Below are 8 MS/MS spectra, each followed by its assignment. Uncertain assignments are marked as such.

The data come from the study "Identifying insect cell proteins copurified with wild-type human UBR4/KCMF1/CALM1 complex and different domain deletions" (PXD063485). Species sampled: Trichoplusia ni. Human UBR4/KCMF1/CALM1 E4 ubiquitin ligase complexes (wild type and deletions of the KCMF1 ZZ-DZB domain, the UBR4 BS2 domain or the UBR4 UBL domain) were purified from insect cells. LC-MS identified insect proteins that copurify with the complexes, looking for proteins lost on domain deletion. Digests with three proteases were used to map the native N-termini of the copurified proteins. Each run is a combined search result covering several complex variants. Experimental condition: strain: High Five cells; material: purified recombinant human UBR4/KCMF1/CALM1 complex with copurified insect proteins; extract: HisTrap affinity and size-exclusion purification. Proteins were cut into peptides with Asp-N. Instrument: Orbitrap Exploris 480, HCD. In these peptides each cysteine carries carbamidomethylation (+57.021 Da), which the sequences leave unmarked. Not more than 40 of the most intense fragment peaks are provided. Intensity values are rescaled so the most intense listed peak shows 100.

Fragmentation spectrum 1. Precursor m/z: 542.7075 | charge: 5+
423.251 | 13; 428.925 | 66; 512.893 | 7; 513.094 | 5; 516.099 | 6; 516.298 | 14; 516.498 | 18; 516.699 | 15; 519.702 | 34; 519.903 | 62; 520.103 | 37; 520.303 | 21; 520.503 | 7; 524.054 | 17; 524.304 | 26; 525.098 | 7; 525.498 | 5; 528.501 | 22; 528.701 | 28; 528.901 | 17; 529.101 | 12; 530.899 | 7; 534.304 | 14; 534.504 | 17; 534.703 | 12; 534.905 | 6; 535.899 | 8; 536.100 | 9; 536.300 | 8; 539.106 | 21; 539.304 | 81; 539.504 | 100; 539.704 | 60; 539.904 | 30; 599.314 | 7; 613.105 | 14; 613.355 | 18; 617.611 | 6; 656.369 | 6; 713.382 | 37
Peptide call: DQAEARRNKVKEARKRREERIA
Estimated probability: 60%
Assigned peaks:
parent-NH3^5 isotope 539.504
parent-NH3^5 539.304
y10+++ 428.925
y21^5 isotope 519.903
parent-NH3^5 2nd isotope 539.704
b12++ 713.382
y21^5 2nd isotope 520.103
y21^5 519.702
parent-NH3^5 3rd isotope 539.904
y8-H2O++ 520.303
parent-H2O^5 539.106
y5-H2O 599.314

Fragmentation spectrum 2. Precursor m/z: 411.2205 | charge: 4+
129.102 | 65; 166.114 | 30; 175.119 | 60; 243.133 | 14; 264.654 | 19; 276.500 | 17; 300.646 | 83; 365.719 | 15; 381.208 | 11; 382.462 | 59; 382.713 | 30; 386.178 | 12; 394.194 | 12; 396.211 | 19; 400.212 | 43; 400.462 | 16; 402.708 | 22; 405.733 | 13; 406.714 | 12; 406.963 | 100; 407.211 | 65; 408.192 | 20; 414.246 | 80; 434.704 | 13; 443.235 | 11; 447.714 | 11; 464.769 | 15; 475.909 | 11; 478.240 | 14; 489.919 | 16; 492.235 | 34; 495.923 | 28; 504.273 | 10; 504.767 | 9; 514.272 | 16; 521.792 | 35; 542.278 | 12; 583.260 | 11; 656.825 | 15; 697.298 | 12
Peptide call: DRRGDNTPAKAERR
Estimated probability: 99%
Assigned peaks:
parent-NH3++++ 406.963
b5++ 300.646
y7++ 414.246
parent-NH3++++ isotope 407.211
y1 175.119
y13++++ 382.462
y9++ 521.792
b9++ 492.235
y2++ 166.114
y13++++ isotope 382.713
b7++ 408.192
y7+++ 276.500
y4-NH3 514.272
b13+++ 489.919
y8++ 464.769
y6++ 365.719
b4++ 243.133
y7-NH3++ 405.733
parent-H2O++++ 406.714
b6-NH3 697.298
y3-NH3 443.235
b5-NH3 583.260
b8-H2O++ 447.714

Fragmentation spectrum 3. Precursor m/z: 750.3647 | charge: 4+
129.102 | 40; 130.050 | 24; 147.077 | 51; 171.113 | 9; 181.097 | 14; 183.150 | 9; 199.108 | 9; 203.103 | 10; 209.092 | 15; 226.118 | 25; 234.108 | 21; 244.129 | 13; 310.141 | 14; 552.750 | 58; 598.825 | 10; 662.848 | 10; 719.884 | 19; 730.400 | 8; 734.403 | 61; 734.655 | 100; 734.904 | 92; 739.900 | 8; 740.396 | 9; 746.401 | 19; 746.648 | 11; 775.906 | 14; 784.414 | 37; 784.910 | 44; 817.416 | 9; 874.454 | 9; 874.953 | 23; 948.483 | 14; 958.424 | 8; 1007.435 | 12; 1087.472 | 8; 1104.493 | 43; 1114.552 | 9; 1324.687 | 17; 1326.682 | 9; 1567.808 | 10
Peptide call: DKPISQSLRGNIEEPTEPGDNKSGQSSQ
Estimated probability: 90%
Assigned peaks:
y11++ 552.750
y1 147.077
b14++ isotope 784.910
y11 1104.493
b14++ 784.414
b2-H2O 226.118
y1-NH3 130.050
b16-NH3++ 874.953
y2 234.108
b13++ 719.884
int(PT-H2O) 181.097
b2 244.129
y10 1007.435
b14 1567.808
b11++ 598.825
b16-H2O++ 874.454
int(PT) 199.108
int(PT-CO) 171.113
y11-NH3 1087.472

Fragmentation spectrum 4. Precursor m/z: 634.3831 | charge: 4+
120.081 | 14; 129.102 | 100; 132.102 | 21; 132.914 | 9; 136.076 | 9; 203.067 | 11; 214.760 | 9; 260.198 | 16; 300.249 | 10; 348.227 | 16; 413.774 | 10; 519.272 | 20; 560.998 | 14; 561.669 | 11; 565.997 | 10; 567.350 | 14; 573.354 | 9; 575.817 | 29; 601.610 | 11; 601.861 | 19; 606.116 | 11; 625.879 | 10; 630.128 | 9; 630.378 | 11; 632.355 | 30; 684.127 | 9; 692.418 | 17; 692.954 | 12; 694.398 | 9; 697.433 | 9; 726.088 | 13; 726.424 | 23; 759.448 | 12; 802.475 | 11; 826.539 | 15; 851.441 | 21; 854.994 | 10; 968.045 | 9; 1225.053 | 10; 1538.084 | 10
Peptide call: DSLKQKAEHLIIKGFPEKIVKL
Estimated probability: 90%
Assigned peaks:
b11++ 632.355
b10++ 575.817
b19+++ isotope 726.424
y1 132.102
b9++ 519.272
y2 260.198
y7 826.539
int(PEKIV) 567.350
imm. F 120.081
b19+++ 726.088
y12++ 692.954
b2 203.067
parent-NH3++++ isotope 630.378
b15++ 854.994
y7++ 413.774
b17++ 968.045
parent-NH3++++ 630.128

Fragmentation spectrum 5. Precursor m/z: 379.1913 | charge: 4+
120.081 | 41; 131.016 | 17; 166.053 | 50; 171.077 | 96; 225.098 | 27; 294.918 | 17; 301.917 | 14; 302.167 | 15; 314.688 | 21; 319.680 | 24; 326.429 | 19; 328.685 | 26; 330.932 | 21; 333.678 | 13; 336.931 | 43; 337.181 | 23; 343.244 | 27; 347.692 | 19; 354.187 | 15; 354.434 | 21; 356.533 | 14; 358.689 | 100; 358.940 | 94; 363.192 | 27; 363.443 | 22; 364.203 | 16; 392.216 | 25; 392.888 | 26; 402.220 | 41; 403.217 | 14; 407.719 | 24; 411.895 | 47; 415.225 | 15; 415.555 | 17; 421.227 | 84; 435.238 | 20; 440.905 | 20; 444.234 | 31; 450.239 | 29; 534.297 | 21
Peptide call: SHRKFSAPRHGSM(+15.99)
Estimated probability: 99%
Assigned peaks:
b11+++ 421.227
y1 166.053
b10+++ 402.220
imm. F 120.081
b12+++ 450.239
b2 225.098
b3-H2O 363.192
b5++ 328.685
b5-H2O++ 319.680
b7++ 407.719
b9++ 534.297
b9+++ 356.533

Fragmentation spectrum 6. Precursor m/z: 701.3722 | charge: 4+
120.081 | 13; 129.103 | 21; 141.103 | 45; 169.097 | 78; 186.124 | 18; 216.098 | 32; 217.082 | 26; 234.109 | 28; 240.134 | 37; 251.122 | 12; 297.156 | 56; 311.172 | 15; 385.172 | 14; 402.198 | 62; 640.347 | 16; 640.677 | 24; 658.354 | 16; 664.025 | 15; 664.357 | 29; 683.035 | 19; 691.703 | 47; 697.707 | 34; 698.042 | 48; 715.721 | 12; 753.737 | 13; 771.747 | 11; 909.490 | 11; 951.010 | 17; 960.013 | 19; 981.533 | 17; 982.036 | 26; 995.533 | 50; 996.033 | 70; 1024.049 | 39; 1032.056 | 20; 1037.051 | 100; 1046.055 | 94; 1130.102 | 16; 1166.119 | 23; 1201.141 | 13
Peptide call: FMGTLKKDRIREEAAATATPAAAPAQS
Estimated probability: 90%
Assigned peaks:
b19-H2O++ 1037.051
b19++ 1046.055
int(PA) 169.097
b18++ isotope 996.033
y4 402.198
int(PAQ) 297.156
b18++ 995.533
b19+++ isotope 698.042
int(PA-CO) 141.103
int(PAA) 240.134
b19+++ 697.707
y2-H2O 216.098
b18+++ isotope 664.357
y2 234.109
y2-NH3 217.082
b17+++ isotope 640.677
b17++ 960.013
b17-H2O++ 951.010
b21++ 1130.102
b17+++ 640.347
int(PAAA) 311.172
b18+++ 664.025
y4-NH3 385.172
b21+++ 753.737
b23++ 1201.141
imm. F 120.081
a2 251.122
b16++ 909.490

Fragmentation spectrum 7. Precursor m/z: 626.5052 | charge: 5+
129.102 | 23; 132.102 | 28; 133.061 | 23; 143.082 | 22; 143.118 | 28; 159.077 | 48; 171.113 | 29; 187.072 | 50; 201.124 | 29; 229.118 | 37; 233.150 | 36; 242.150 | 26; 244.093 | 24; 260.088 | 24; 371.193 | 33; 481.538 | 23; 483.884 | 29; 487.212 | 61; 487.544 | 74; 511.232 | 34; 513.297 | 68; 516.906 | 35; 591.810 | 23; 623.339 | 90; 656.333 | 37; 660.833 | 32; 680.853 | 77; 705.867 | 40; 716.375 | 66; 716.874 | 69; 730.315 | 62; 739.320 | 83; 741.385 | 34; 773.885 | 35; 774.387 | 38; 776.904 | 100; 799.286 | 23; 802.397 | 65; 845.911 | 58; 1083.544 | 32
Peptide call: DQHTN(+0.98)SDHKPTNTVAAVEVENNKHVETL
Estimated probability: 70%
Not ruled out: DQHTNSDHKPTN(+0.98)TVAAVEVENNKHVETL (prob. 5%)
Assigned peaks for the first candidate:
y14++ 776.904
b13++ 739.320
b13-H2O++ 730.315
y12++ 705.867
y11++ 656.333
y2 233.150
y13++ 741.385
int(AAVE) 371.193
y9 1083.544
y1 132.102
int(VAA) 242.150
b2 244.093
y10++ 591.810
b7 799.286

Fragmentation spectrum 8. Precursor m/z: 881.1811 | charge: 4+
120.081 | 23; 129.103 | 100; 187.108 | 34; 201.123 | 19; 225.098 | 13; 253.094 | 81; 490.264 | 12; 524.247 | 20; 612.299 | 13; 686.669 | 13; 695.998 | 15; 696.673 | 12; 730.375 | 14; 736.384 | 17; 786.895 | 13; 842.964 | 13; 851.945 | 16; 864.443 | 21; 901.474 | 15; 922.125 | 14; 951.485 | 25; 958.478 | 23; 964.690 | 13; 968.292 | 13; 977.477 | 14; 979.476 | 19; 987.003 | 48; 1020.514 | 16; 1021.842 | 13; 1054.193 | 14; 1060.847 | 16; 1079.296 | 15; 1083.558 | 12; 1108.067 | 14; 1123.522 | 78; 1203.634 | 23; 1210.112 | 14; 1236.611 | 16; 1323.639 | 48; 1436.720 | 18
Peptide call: DVKFFENRAN(+0.98)GQSKGFCVISLGSDQSIRMVM
Estimated probability: 60%
Not ruled out: DVKFFEN(+0.98)RANGQSKGFCVISLGSDQSIRMVM (prob. 10%); DVKFFENRANGQSKGFCVISLGSDQSIRMVM as its M+1 isotope (prob. 10%)
Assigned peaks for the first candidate:
y10 1123.522
y12 1323.639
a2 187.108
imm. F 120.081
y7 864.443
y8 979.476
y13 1436.720
y6 736.384
y11 1236.611
b18+++ 695.998
b4 490.264